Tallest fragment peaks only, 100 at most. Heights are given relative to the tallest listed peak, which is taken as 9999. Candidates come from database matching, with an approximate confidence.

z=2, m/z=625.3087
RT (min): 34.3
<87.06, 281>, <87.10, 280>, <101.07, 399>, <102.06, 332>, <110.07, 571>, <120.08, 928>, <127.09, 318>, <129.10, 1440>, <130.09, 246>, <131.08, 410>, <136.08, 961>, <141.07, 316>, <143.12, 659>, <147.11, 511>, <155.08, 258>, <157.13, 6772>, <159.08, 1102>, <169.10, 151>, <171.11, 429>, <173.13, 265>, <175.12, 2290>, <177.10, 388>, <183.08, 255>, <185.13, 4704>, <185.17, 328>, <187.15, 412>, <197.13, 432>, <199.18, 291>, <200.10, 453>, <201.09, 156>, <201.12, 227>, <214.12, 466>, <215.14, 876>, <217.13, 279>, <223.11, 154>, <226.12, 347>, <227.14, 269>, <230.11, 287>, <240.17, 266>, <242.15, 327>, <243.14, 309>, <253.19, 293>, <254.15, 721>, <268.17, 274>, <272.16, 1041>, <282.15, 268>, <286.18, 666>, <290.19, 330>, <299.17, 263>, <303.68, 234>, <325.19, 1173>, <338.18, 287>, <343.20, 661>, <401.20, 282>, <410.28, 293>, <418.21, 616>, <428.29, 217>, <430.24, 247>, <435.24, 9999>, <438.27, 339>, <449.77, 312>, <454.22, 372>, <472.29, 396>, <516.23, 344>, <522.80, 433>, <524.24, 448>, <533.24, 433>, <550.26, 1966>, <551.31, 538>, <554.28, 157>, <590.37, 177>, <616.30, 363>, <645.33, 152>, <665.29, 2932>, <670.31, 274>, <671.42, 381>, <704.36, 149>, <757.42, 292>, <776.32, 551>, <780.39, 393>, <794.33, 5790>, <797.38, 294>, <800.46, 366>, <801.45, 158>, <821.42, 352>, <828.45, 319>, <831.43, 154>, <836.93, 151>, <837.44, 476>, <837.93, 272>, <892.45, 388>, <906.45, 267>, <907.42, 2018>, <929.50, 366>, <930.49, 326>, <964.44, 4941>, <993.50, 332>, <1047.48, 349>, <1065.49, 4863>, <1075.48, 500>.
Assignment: ALTGLEDDPYR
Chance of being right: 0.99
Mods: none; Molecular formula: C54H84N14O20; Error: +3.4 ppm; Share of listed intensity explained: 74%; Cleavages seen: 9 of 10; Order not fixed by the main ion series: A1-L2
Fragment assignments: 102.06 imm. E, 131.08 internal TG-28, 136.08 imm. Y, 141.07 internal TG-18, 143.12 internal GL-28, 157.13 a2, 159.08 internal TG, 171.11 internal GL, 175.12 y1, 185.13 b2, 187.15 internal LT-28, 197.13 internal LT-18, 215.14 internal LT, 243.14 internal LE, 254.15 internal LTG-18, 268.17 b3-18, 272.16 internal LTG, 286.18 b3, 325.19 b4-18, 338.18 y2, 343.20 b4, 401.20 internal TGLE, 418.21 y3-17, 435.24 y3, 438.27 b5-18, 524.24 y9-18^2, 533.24 y9^2, 550.26 y4, 616.30 p-18^2, 665.29 y5, 776.32 y6-18, 794.33 y6, 797.38 b8-18, 907.42 y7, 964.44 y8, 1047.48 y9-18, 1065.49 y9

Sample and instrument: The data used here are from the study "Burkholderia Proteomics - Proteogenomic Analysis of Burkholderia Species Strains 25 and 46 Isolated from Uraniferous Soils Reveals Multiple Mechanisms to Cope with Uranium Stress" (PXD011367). Species: Burkholderia sp. H5.7(2011). The sample: strain: SRS-46; genome: SAMN08567954; material: cells; treatment: uranyl nitrate; dose: 1000 µM uranium; time: 1 day; medium: 4 M medium with 0.04% yeast extract. The peptides come from proteins digested with trypsin. The instrument in this experiment was Q Exactive.